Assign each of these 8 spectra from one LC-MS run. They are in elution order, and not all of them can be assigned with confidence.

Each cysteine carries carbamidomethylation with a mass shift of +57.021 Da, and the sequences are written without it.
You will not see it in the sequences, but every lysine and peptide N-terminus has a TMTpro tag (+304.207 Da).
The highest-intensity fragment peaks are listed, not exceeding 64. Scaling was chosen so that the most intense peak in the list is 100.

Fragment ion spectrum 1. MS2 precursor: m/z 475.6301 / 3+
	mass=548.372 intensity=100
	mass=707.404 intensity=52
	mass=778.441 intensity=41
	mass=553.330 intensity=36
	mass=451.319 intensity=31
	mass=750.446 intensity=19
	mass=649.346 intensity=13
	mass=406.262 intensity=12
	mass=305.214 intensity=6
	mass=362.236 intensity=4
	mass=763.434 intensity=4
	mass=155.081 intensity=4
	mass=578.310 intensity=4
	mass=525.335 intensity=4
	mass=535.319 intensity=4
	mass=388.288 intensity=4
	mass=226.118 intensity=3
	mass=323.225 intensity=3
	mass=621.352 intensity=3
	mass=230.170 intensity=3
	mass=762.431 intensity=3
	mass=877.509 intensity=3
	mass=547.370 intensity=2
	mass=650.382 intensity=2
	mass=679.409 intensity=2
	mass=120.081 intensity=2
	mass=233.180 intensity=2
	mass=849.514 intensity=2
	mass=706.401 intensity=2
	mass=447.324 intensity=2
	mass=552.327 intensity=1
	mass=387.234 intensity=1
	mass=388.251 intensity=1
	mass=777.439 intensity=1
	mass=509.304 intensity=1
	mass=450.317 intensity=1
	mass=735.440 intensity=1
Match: TFPGAVPK 99%
Fragment ions: 451.319 y1 | 548.372 y2 | 388.251 y5^2 | 406.262 b1 | 553.330 b2 | 650.382 b3 | 707.404 b4 | 778.441 b5 | 877.509 b6 | 535.319 b2-H2O | 525.335 a2 | 679.409 a4 | 750.446 a5 | 849.514 a6 | 155.081 int(PG) | 226.118 int(PGA) | 120.081 imm(F) | 305.214 whole tag

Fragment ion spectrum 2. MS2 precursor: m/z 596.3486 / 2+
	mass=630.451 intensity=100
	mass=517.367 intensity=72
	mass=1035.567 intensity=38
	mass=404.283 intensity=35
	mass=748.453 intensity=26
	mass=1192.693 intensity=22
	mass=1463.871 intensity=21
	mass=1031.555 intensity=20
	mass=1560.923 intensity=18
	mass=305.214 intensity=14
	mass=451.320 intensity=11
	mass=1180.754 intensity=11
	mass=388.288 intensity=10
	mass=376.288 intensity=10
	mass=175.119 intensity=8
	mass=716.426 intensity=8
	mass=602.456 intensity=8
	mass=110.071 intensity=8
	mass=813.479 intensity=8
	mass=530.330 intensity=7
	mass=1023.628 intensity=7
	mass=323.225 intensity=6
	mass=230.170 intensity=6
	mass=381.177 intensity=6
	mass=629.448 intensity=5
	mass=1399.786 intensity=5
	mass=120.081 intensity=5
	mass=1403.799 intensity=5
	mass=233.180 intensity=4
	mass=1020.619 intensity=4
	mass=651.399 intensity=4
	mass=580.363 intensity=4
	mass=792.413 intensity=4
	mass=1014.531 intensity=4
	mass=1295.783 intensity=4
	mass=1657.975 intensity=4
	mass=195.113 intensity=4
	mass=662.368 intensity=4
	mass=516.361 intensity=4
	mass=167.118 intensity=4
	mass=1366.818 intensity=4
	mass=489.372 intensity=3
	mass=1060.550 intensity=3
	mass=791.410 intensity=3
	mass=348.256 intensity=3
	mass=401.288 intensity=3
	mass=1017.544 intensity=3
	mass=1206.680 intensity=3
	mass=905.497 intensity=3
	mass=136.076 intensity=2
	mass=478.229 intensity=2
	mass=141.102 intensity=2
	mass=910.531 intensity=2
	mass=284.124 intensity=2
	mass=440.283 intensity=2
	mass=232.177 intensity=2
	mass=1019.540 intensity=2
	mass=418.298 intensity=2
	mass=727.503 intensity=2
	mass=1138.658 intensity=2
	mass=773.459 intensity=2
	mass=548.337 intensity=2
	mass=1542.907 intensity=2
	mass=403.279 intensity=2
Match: LEDELLR 70%; else LEDEILR 10%; else LDEELIR 5%; else something unlisted 15%
Fragment ions (top candidate): 175.119 y1 | 401.288 y3 | 530.330 y4 | 418.298 b1 | 662.368 b3 | 791.410 b4 | 305.214 whole tag

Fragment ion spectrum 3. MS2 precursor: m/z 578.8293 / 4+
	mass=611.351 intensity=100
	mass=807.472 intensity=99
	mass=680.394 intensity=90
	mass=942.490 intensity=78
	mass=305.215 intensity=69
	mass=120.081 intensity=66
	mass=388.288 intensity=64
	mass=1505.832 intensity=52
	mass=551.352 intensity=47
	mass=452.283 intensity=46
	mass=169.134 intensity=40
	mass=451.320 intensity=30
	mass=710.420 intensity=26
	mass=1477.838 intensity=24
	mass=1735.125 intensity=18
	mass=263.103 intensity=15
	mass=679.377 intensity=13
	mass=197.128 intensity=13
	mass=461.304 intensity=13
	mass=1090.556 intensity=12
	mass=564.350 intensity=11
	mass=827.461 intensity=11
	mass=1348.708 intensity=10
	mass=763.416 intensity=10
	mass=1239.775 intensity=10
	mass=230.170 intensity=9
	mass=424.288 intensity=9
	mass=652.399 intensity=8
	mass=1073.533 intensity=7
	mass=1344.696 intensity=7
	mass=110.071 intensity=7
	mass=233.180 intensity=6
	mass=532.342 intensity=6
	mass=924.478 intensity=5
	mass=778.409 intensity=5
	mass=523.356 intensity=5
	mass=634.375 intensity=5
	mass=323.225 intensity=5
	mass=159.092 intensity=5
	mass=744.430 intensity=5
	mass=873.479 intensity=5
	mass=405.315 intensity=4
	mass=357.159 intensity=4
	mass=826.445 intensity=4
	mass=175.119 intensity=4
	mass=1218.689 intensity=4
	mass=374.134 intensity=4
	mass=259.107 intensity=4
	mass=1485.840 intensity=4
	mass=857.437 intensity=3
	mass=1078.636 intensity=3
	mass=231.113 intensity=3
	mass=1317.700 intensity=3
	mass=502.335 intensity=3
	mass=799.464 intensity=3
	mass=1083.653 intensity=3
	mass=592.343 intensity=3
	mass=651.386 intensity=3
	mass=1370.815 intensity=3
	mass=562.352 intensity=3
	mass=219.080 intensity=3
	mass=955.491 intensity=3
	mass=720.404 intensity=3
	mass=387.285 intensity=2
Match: FVEFDMKPVCK 99%
Fragment ions: 451.320 y1 | 611.351 y2 | 710.420 y3 | 807.472 y4 | 1239.775 y5 | 1370.815 y6 | 1485.840 y7 | 452.283 b1 | 551.352 b2 | 680.394 b3 | 827.461 b4 | 942.490 b5 | 1073.533 b6 | 1505.832 b7 | 924.478 b5-H2O | 424.288 a1 | 523.356 a2 | 652.399 a3 | 799.464 a4 | 1477.838 a7 | 169.134 int(PV-CO) | 197.128 int(PV) | 263.103 int(FD) | 357.159 int(PVC) | 564.350 int(MK) | 679.377 int(DMK) | 826.445 int(FDMK) | 120.081 imm(F) | 305.215 whole tag

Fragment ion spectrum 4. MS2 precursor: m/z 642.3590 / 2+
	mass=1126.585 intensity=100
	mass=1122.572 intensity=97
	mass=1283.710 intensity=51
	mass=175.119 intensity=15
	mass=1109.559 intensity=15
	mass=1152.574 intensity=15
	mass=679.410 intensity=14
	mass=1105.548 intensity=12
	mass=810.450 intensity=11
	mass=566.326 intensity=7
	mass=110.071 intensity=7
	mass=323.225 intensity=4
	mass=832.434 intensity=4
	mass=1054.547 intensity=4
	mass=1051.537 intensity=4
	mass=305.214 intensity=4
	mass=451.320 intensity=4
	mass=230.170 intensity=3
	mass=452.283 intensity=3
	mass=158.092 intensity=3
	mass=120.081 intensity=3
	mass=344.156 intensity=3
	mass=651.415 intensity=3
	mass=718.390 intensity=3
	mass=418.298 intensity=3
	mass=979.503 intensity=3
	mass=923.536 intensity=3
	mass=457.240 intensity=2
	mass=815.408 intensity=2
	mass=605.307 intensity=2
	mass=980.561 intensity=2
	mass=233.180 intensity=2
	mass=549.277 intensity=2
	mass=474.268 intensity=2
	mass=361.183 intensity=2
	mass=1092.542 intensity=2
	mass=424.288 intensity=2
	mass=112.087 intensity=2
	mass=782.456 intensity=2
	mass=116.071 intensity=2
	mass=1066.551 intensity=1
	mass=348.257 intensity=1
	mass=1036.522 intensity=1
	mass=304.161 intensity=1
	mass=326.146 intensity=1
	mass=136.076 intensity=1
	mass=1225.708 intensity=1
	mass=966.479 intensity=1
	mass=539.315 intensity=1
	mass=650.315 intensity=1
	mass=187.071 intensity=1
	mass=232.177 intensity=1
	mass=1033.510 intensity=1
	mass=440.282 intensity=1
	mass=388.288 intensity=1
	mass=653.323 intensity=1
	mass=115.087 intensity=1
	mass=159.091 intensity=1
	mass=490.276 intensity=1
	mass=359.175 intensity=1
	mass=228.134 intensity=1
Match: FNLMLGER 99%
Fragment ions: 175.119 y1 | 304.161 y2 | 361.183 y3 | 474.268 y4 | 605.307 y5 | 718.390 y6 | 832.434 y7 | 452.283 b1 | 566.326 b2 | 679.410 b3 | 810.450 b4 | 923.536 b5 | 980.561 b6 | 158.092 y1-NH3 | 344.156 y3-NH3 | 457.240 y4-NH3 | 815.408 y7-NH3 | 424.288 a1 | 651.415 a3 | 782.456 a4 | 1283.710 precursor | 112.087 imm(R-NH3) | 120.081 imm(F) | 305.214 whole tag

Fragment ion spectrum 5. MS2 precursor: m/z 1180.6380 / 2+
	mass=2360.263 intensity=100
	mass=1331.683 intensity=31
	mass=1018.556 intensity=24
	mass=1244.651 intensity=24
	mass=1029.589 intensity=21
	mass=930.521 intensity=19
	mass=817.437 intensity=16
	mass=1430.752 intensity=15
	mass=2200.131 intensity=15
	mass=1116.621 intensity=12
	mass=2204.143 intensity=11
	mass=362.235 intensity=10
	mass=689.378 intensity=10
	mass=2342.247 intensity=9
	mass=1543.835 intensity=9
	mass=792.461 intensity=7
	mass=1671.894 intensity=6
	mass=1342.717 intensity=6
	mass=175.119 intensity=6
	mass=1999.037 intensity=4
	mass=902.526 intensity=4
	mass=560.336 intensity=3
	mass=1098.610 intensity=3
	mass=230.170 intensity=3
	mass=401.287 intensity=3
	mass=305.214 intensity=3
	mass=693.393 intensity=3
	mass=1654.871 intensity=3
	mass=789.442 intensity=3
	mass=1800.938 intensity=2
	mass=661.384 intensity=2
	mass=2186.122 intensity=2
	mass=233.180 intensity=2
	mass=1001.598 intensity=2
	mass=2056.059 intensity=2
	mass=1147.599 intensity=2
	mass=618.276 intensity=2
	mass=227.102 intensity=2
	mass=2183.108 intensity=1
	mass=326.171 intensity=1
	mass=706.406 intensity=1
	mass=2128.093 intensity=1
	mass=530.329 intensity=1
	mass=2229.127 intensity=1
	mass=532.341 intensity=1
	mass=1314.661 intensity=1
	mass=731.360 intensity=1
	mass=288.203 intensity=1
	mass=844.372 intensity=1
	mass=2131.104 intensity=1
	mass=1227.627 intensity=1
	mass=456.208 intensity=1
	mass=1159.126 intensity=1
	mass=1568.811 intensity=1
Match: GPTEQLVSPEPEVYEILR 99%
Fragment ions: 175.119 y1 | 288.203 y2 | 401.287 y3 | 530.329 y4 | 693.393 y5 | 792.461 y6 | 1018.556 y8 | 1147.599 y9 | 1244.651 y10 | 1331.683 y11 | 1430.752 y12 | 1543.835 y13 | 1671.894 y14 | 1800.938 y15 | 1999.037 y17 | 362.235 b1 | 560.336 b3 | 689.378 b4 | 817.437 b5 | 930.521 b6 | 1029.589 b7 | 1116.621 b8 | 1342.717 b10 | 1568.811 b12 | 1227.627 y10-NH3 | 1314.661 y11-NH3 | 1654.871 y14-NH3 | 1098.610 b8-H2O | 2056.059 b16-NH3 | 532.341 a3 | 661.384 a4 | 789.442 a5 | 902.526 a6 | 1001.598 a7 | 2360.263 precursor | 227.102 int(PE) | 326.171 int(PEV) | 456.208 int(PTEQ) | 618.276 int(PEVYE) | 731.360 int(PEVYEI) | 305.214 whole tag

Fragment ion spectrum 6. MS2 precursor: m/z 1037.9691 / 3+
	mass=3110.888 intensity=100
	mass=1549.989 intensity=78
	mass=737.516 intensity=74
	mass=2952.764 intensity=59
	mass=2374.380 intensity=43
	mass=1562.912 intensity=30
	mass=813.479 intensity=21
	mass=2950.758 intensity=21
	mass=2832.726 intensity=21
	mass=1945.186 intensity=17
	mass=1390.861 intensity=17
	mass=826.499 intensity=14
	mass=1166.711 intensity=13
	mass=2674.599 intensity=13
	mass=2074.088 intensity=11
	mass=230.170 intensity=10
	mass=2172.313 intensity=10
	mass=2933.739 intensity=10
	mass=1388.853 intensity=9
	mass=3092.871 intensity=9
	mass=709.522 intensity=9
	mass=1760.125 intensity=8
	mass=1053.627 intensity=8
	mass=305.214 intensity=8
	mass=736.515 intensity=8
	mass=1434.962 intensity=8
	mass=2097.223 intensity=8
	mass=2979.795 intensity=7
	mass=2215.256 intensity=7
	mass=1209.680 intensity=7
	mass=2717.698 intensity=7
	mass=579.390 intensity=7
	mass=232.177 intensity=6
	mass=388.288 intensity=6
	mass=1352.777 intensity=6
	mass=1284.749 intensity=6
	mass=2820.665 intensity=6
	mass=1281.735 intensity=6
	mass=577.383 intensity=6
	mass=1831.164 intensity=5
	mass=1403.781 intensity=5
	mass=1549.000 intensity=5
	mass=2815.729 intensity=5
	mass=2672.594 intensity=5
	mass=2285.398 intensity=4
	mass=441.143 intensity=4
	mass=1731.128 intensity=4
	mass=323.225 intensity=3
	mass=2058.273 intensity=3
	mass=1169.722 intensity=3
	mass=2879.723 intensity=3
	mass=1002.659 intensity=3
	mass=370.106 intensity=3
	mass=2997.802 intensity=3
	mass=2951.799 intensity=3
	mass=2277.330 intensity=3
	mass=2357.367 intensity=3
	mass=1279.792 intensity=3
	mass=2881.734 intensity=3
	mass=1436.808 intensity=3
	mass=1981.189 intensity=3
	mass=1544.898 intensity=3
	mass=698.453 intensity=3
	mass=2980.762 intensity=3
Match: KPPAKDPLADLNIKDFL 99%
Fragment ions: 826.499 y4 | 1053.627 y6 | 1166.711 y7 | 1281.735 y8 | 1352.777 y9 | 1562.912 y11 | 737.516 b1 | 1002.659 b4 | 1434.962 b5 | 1549.989 b6 | 1760.125 b8 | 1831.164 b9 | 1544.898 y11-H2O | 2357.367 y16-H2O | 2815.729 b15-H2O | 709.522 a1 | 698.453 int(PPAK) | 813.479 int(PPAKD) | 305.214 whole tag

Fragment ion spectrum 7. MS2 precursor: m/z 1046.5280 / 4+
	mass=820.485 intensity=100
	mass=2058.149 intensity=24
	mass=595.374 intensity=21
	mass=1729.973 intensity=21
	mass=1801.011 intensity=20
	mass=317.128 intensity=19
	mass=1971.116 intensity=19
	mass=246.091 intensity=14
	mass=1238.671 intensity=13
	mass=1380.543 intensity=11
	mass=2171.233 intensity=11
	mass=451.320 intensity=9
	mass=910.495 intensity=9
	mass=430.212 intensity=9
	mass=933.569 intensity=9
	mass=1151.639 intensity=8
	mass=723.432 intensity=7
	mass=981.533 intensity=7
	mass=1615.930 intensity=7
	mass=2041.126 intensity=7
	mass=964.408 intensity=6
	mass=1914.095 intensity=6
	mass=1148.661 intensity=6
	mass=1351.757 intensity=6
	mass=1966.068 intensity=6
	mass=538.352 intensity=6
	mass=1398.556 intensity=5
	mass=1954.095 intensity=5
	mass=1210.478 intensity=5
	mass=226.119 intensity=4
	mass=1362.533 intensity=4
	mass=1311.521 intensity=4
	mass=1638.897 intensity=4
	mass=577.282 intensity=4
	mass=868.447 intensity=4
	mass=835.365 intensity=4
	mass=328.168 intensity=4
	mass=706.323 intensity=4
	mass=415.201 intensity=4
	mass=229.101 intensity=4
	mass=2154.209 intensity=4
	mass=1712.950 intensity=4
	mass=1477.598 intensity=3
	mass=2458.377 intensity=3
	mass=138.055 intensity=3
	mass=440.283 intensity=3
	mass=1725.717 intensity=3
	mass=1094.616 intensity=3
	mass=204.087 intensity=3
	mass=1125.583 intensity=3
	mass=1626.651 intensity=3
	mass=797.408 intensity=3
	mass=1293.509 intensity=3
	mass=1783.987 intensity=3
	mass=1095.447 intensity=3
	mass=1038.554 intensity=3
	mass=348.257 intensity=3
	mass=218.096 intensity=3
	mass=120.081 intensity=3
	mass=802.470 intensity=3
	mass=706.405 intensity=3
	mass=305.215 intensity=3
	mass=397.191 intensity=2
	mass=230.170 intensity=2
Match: NMALFEEEMDTSPMVSSLLSGLANYTNLPQGSK 90%
Fragment ions: 451.320 y1 | 538.352 y2 | 595.374 y3 | 723.432 y4 | 820.485 y5 | 933.569 y6 | 1148.661 y8 | 706.405 y4-NH3 | 802.470 y5-H2O | 328.168 int(PMV) | 415.201 int(SPMV) | 120.081 imm(F) | 305.215 whole tag

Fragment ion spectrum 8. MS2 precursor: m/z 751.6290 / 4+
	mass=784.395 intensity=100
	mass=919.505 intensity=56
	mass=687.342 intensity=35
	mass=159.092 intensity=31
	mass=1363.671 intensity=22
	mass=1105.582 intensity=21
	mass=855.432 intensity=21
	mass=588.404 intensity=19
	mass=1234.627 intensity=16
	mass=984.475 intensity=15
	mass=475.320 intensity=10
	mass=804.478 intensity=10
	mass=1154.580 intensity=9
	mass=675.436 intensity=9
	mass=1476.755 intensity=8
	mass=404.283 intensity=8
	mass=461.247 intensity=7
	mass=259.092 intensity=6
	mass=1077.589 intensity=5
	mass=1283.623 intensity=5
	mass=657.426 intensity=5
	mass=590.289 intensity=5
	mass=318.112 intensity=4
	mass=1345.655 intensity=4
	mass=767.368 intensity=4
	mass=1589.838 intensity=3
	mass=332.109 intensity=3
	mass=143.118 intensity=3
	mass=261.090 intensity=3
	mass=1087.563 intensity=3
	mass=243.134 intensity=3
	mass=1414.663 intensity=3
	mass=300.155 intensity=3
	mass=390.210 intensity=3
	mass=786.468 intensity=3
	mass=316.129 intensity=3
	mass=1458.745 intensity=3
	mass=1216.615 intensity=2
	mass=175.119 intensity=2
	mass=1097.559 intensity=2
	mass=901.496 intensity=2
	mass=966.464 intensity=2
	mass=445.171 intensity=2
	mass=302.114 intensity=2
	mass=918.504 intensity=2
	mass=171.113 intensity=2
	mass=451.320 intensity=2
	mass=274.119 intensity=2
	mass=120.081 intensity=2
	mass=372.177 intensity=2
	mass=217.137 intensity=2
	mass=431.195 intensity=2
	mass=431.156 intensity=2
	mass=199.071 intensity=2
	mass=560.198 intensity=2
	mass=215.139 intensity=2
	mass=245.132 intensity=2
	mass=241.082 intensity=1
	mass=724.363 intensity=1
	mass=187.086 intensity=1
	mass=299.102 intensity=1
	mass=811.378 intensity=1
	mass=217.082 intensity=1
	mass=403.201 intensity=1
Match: VALSEDWEEILMEGLEAPPEAGSAR 99%
Fragment ions: 175.119 y1 | 390.210 y4 | 461.247 y5 | 590.289 y6 | 687.342 y7 | 784.395 y8 | 855.432 y9 | 984.475 y10 | 1097.559 y11 | 1154.580 y12 | 1283.623 y13 | 1414.663 y14 | 404.283 b1 | 475.320 b2 | 588.404 b3 | 675.436 b4 | 804.478 b5 | 919.505 b6 | 1105.582 b7 | 1234.627 b8 | 1363.671 b9 | 1476.755 b10 | 1589.838 b11 | 767.368 y8-NH3 | 966.464 y10-H2O | 657.426 b4-H2O | 786.468 b5-H2O | 901.496 b6-H2O | 1216.615 b8-H2O | 1345.655 b9-H2O | 1458.745 b10-H2O | 1077.589 a7 | 143.118 int(GL-CO) | 171.113 int(GL) | 199.071 int(SE-H2O) | 215.139 int(EI-CO) | 217.082 int(SE) | 217.137 int(LM-CO) | 241.082 int(EE-H2O) | 243.134 int(EI) | 245.132 int(LM) | 259.092 int(EE) | 261.090 int(ME) | 274.119 int(DW-CO) | 300.155 int(EGL) | 302.114 int(DW) | 316.129 int(WE) | 318.112 int(MEG) | 332.109 int(SED) | 372.177 int(EEI) | 431.156 int(EDW) | 431.195 int(LMEG) | 445.171 int(WEE) | 560.198 int(EDWE) | 159.092 imm(W)

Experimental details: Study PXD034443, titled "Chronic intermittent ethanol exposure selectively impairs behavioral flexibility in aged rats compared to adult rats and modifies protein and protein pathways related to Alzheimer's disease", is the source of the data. The biological material was derived from Rattus norvegicus. Conditions of this sample: material: hippocampus; time: aged (70 weeks old at start); tmt mix: ethanol gavage and water gavage rats; fraction: 15. Proteins were digested with trypsin. Spectrometer: Q Exactive HF.